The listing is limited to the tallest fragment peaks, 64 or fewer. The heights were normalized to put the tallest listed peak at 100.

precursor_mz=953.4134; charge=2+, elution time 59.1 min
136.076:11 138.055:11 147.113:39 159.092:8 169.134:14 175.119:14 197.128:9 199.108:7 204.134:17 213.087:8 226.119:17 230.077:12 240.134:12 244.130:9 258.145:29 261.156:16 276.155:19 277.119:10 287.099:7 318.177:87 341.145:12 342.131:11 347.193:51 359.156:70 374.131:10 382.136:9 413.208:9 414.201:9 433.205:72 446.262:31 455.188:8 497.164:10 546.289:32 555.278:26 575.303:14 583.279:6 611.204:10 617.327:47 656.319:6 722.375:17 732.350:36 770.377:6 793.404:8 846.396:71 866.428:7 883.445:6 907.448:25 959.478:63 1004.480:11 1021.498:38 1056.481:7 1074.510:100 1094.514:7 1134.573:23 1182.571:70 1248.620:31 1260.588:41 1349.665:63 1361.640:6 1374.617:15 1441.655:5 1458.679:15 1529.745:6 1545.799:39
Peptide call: GTSGNDNWDLNDALDGGGK
How sure: 99%
Modifications: none; Monoisotopic mass: 1904.8137 Da; Neutral mass: 1904.812 Da; Order not fixed by the main ion series: G1-N7
Peaks accounted for:
136.076 11 ?
138.055 11 ?
147.113 39 y1
159.092 8 W immonium
169.134 14 ?
175.119 14 ?
197.128 9 ?
199.108 7 ?
204.134 17 y2
213.087 8 ?
226.119 17 ?
230.077 12 int ND
240.134 12 ?
244.130 9 y3-NH3
258.145 29 ?
261.156 16 y3
276.155 19 ?
277.119 10 ?
287.099 7 int GND
318.177 87 y4
341.145 12 ?
342.131 11 ?
347.193 51 ?
359.156 70 ?
374.131 10 int SGND
382.136 9 ?
413.208 9 ?
414.201 9 int LNDA
433.205 72 y5
446.262 31 ?
455.188 8 ?
497.164 10 ?
546.289 32 y6
555.278 26 ?
575.303 14 ?
583.279 6 ?
611.204 10 ?
617.327 47 y7
656.319 6 ?
722.375 17 ?
732.350 36 y8
770.377 6 ?
793.404 8 ?
846.396 71 y9
866.428 7 ?
883.445 6 ?
907.448 25 ?
959.478 63 y10
1004.480 11 ?
1021.498 38 ?
1056.481 7 ?
1074.510 100 y11
1094.514 7 ?
1134.573 23 ?
1182.571 70 ?
1248.620 31 ?
1260.588 41 y12
1349.665 63 ?
1361.640 6 ?
1374.617 15 ?
1441.655 5 ?
1458.679 15 ?
1529.745 6 ?
1545.799 39 ?

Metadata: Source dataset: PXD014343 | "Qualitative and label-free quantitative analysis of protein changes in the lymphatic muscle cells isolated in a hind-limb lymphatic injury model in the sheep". The biological source of the sample is Ovis aries. Experimental condition: material: primary lymphatic muscle cells (cultured); medium: DMEM high glucose with 10% fetal bovine serum; pooling: cells pooled from three sheep by leg of origin. The digesting enzyme was trypsin. What were the spectra measured on? Q Exactive.